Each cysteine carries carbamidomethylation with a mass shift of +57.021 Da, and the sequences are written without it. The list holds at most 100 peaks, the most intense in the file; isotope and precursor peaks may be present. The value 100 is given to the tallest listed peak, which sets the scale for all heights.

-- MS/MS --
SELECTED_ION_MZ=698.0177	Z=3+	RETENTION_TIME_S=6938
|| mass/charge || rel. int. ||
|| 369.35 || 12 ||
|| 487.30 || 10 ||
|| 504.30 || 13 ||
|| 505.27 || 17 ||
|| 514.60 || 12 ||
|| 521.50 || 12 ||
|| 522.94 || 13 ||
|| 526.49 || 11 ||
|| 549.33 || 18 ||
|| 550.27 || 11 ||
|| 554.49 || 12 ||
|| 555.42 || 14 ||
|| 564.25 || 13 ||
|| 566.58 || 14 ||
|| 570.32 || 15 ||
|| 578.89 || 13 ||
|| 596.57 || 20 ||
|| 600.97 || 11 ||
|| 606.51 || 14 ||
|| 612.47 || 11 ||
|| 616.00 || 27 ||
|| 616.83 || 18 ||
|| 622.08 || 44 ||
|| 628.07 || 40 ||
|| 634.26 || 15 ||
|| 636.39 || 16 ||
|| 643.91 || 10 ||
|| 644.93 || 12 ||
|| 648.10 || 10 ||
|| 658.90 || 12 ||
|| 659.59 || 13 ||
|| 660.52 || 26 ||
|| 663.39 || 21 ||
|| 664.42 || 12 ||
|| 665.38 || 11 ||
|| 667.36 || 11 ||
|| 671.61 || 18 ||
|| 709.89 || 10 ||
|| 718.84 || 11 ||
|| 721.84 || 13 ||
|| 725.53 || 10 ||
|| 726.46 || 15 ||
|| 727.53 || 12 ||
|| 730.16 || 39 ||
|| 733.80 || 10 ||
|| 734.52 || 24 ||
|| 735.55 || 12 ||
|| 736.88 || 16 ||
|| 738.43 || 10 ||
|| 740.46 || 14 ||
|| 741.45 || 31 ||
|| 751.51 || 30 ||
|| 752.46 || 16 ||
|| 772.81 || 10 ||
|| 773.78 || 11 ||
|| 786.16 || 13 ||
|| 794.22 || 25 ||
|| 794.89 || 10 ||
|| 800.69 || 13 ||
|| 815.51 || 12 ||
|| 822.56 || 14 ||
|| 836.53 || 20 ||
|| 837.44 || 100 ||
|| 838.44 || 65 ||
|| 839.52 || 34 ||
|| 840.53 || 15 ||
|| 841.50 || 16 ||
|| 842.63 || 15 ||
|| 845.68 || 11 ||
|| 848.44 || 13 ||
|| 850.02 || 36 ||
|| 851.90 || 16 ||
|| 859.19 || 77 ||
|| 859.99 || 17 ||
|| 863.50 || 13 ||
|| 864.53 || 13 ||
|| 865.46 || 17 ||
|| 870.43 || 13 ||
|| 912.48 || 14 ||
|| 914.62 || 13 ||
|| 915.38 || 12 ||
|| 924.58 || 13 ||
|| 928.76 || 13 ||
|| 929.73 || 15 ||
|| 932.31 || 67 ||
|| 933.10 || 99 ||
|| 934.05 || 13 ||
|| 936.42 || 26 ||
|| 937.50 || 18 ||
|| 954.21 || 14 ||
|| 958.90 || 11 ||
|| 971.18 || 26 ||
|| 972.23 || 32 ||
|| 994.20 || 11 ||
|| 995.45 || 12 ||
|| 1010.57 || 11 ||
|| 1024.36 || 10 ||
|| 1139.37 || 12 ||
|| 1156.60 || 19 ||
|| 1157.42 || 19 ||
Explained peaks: y4 at 549.33, y6 at 837.44, y7 at 936.42, y11(2+) at 730.16, y13(2+) at 859.19, y14(2+) at 932.31, y14(3+) at 622.08, b4 at 505.27, b5 at 634.26, b9 at 1156.60, b9(2+) at 578.89, b10(2+) at 628.07, b13(2+) at 865.46, y6 isotope at 838.44, y7 isotope at 937.50
Candidate: DLM[+15.9949]EEK[+4.0251]FDQVCQWVLK[+4.0251], confident, 99%
Chemical formula: C92H134[2H]8N22O29S2; Calculated mass: 2091.0257 Da; Precursor mass error: +2.7 ppm; Share of listed intensity explained: 30%; Backbone bonds with an ion: 8 of 15; From protein: Serine/threonine-protein kinase mTOR (MTOR, P42345); Species: Homo sapiens; Observed mass: 2091.031 Da; Order not shown by the fragments: D1-L2, K6-Q9, C11-Q12, V14-K16

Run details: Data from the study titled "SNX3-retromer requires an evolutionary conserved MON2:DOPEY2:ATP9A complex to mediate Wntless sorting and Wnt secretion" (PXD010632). The sample is from Homo sapiens. Recorded for this sample: strain: RPE-1; material: cell lysate; extract: GFP nanotrap immunoprecipitation; silac channels: GFP (light), GFP-SNX3 (medium), GFP-SNX12 (heavy). The proteins were cleaved with trypsin. The measurements used LTQ Orbitrap Velos as the mass spectrometer and CID for fragmentation. Fragments were measured at unit resolution, so match them within 0.5 m/z.